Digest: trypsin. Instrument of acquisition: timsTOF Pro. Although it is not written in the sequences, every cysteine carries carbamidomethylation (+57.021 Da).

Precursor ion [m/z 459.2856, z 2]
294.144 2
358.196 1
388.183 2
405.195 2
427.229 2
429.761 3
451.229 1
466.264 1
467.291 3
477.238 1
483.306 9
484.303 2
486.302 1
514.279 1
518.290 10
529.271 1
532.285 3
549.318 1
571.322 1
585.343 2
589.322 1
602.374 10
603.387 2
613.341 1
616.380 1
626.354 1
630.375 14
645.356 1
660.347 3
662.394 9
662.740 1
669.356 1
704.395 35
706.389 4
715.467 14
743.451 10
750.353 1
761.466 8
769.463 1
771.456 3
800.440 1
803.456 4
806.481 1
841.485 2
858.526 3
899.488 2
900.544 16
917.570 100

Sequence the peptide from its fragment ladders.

The precursor sits at m/z 459.2856 with charge 2+, so the neutral mass is 916.557 Da.

y ladder, read from the C-terminal end, beginning with water plus a proton (19.018):
y ion 549.318: +530.300 = a gap of unknown composition
y ion 662.394: +113.076 = L/I
y ion 761.466: +99.072 = V
Intact peptide (MH+) less the final y ion: 156.10 = R

b series, read from the N-terminus, beginning at a proton (1.007):
b ion 483.306: +482.299 = a gap of unknown composition
b ion 630.375: +147.069 = F
b ion 743.451: +113.076 = L/I
Difference between MH+ less water and the last b ion: 156.10 = R

Between the cleavages of b 483.306 and y 549.318, by the precursor mass: 114.05 = N

The matched peptide reads RVINFLR and has a calculated mass of 916.561 Da. Caveat: nothing in these steps tells L from I.

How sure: very strong
Identified fragments: 483.306 b4, 532.285 y4-NH3, 549.318 y4, 602.374 a5, 613.341 b5-NH3, 630.375 b5, 662.394 y5, 715.467 a6, 743.451 b6, 761.466 y6, 917.570 parent